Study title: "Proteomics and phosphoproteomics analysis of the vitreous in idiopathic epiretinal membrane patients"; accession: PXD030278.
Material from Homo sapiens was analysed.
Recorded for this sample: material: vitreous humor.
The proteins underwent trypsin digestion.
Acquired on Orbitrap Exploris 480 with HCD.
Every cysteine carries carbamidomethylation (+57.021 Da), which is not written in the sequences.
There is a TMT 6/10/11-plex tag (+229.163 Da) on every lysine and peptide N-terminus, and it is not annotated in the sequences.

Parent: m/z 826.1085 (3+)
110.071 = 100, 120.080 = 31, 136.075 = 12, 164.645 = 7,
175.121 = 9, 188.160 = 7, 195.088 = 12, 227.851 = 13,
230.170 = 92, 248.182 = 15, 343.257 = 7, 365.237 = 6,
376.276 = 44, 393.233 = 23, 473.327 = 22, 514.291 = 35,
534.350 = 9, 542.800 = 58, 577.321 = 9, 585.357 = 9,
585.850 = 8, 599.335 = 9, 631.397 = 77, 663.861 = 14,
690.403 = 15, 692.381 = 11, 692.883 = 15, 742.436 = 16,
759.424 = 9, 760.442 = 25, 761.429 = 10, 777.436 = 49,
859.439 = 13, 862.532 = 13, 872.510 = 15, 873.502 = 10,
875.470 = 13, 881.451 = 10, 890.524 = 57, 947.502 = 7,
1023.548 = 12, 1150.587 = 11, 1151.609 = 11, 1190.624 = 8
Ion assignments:
376.276	y1 +K
534.350	y3 +GT
631.397	y4 +P
760.442	y5 +E
875.470	y6 +D
1150.587	y9 +GAF
393.233	b1 +Y
577.321	b3 +PS
690.403	b4 +L
777.436	b5 +S
890.524	b6 +I
514.291	b7++ +H
542.800	b8++ +G
599.335	b9++ +I
663.861	b10++ +E
692.381	b11++ +G
742.436	y5-H2O
759.424	b5-H2O
872.510	b6-H2O
365.237	a1
195.088	internal-HG
110.071	Imm-H
120.080	Imm-F
136.075	Imm-Y
230.170	intact tag
692.883	b11++ isotope
Candidate: YPSLSIHGIEGAFDEPGTK
Posterior probability: 99%
Calculated monoisotopic mass: 2475.3051 Da | Mass error: -0.6 ppm | Bonds covered: 15 of 18 | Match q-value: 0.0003 | Protein: Beta-Ala-His dipeptidase (CNDP1, Q96KN2) | Taxon: Homo sapiens | Precursor neutral mass: 2475.304 Da | Order not fixed by the main ion series: P2-S3, A12-F13, G17-T18